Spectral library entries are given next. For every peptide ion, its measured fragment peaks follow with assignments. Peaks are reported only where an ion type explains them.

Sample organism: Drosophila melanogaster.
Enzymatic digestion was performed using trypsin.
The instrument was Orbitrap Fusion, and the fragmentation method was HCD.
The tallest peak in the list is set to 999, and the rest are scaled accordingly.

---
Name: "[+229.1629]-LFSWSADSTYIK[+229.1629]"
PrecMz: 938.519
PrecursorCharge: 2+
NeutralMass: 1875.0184
peaks:
  120.081: 131  # Imm-F
  136.076: 200  # Imm-Y
  159.092: 47  # Imm-W
  230.170: 999  # intact tag
  315.259: 226  # a1
  343.254: 367  # b1
  376.275: 483  # y1
  462.329: 56  # a2
  489.360: 157  # y2
  490.323: 275  # b2
  577.355: 149  # b3
  652.424: 129  # y3
  736.439: 70  # y4-NH3
  753.470: 58  # y4
  763.434: 59  # b4
  840.503: 130  # y5
  850.466: 118  # b5
  851.469: 129  # b5 iso1
  955.527: 66  # y6
  1036.527: 119  # b7
  1113.592: 89  # y8
  1123.566: 51  # b8
  1124.561: 58  # b8 iso1
  1224.607: 45  # b9
  1386.711: 63  # y10
ID confidence: almost certain

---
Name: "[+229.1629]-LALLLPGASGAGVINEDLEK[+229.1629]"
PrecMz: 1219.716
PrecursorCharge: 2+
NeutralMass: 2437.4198
peaks:
  230.170: 453  # intact tag
  343.254: 196  # b1
  376.275: 277  # y1
  414.291: 345  # b2
  505.318: 141  # y2
  527.375: 999  # b3
  612.464: 105  # a4
  618.401: 179  # y3
  640.458: 809  # b4
  753.541: 461  # b5
  862.475: 127  # y5
  1685.892: 407  # y15
ID confidence: almost certain

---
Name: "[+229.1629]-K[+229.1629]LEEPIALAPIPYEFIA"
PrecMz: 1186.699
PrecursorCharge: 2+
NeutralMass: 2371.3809
peaks:
  120.081: 113  # Imm-F
  136.076: 108  # Imm-Y
  230.170: 199  # intact tag
  390.165: 814  # int(PYE)
  537.235: 431  # int(PYEF)
  587.429: 118  # b1
  676.931: 999  # b8²⁺
  700.511: 110  # b2
  712.450: 866  # b9²⁺
  829.556: 219  # b3
  930.608: 128  # a4
  958.597: 551  # b4
  1140.739: 137  # a6
  1168.730: 191  # b6
  1239.773: 496  # b7
  1324.860: 118  # a8
  1352.856: 386  # b8
  1423.891: 508  # b9
  1634.028: 146  # b11
ID confidence: almost certain

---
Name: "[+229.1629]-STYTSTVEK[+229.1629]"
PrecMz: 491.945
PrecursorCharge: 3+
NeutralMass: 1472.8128
peaks:
  136.075: 709  # Imm-Y
  173.128: 176  # int(TV-CO)
  201.123: 64  # int(TV)
  230.169: 687  # intact tag
  317.202: 153  # b1
  344.212: 82  # y4-H2O²⁺
  376.275: 819  # y1
  390.254: 82  # a2
  400.239: 70  # b2-H2O
  418.249: 578  # b2
  487.308: 199  # y2-H2O
  505.318: 999  # y2
  553.318: 207  # a3
  563.302: 69  # b3-H2O
  581.314: 562  # b3
  604.386: 261  # y3
  654.366: 77  # a4
  664.351: 135  # b4-H2O
  682.360: 244  # b4
  705.433: 63  # y4
  741.399: 51  # a5
  751.382: 307  # b5-H2O
  769.391: 120  # b5
  842.444: 81  # a6
  852.431: 189  # b6-H2O
  870.441: 44  # b6
ID confidence: almost certain

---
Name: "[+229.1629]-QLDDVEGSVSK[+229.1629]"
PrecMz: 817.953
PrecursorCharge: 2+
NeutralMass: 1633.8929
peaks:
  230.169: 999  # intact tag
  330.233: 230  # a1
  344.145: 49  # int(LDD)
  358.228: 619  # b1
  376.275: 233  # y1
  443.318: 76  # a2
  463.307: 391  # y2
  471.312: 183  # b2
  562.376: 131  # y3
  586.339: 442  # b3
  649.408: 109  # y4
  684.340: 31  # b4-NH3
  688.417: 19  # y5-H2O
  701.366: 894  # b4
  706.429: 397  # y5
  772.436: 39  # a5
  800.434: 196  # b5
  808.951: 80  # precursor-H2O²⁺
  835.471: 265  # y6
  901.481: 41  # a6
  929.476: 246  # b6
  934.539: 327  # y7
  986.498: 124  # b7
  1031.556: 19  # y8-H2O
  1045.536: 82  # a8
  1049.566: 240  # y8
  1055.519: 84  # b8-H2O
  1073.529: 221  # b8
  1144.602: 44  # a9
  1154.586: 71  # b9-H2O
  1164.593: 162  # y9
  1172.596: 101  # b9
  1241.614: 30  # b10-H2O
  1259.635: 68  # b10
  1277.674: 221  # y10
ID confidence: almost certain